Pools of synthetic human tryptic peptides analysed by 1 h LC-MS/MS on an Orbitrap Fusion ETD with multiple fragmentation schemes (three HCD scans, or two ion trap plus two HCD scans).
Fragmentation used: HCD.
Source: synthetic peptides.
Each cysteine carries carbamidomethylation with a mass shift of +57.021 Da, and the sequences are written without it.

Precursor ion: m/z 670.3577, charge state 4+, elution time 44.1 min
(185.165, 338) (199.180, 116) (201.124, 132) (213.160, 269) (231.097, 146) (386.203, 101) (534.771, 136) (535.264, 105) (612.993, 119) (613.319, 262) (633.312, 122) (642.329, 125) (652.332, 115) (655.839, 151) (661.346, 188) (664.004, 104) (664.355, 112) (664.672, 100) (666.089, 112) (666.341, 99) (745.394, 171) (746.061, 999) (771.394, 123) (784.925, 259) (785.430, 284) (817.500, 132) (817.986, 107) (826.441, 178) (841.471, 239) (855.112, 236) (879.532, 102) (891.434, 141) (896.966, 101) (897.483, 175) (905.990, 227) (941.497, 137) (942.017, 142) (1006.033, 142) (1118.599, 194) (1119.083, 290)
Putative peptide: IVTEPQEAELSIILHDKCNEVLK, 0.90
Mods: only the fixed ones; Theoretical neutral mass: 2677.3997 Da; Precursor mass error: +0.8 ppm; Observed mass: 2677.402 Da; Order not shown by the fragments: I1-V2, T3-E4, P5-Q6, S11-K23
Peaks accounted for:
(185.165, 338) [a2] (199.180, 116) [none] (201.124, 132) [internal VT] (213.160, 269) [b2] (231.097, 146) [internal TE] (386.203, 101) [none] (534.771, 136) [none] (535.264, 105) [none] (612.993, 119) [none] (613.319, 262) [none] (633.312, 122) [none] (642.329, 125) [none] (652.332, 115) [none] (655.839, 151) [none] (661.346, 188) [none] (664.004, 104) [none] (664.355, 112) [none] (664.672, 100) [none] (666.089, 112) [none] (666.341, 99) [none] (745.394, 171) [none] (746.061, 999) [y19+++] (771.394, 123) [none] (784.925, 259) [y13++] (785.430, 284) [y13++ isotope] (817.500, 132) [none] (817.986, 107) [none] (826.441, 178) [none] (841.471, 239) [y14++] (855.112, 236) [none] (879.532, 102) [none] (891.434, 141) [none] (896.966, 101) [none] (897.483, 175) [y15-NH3++] (905.990, 227) [y15++] (941.497, 137) [y16++] (942.017, 142) [none] (1006.033, 142) [y17++] (1118.599, 194) [y19++] (1119.083, 290) [none]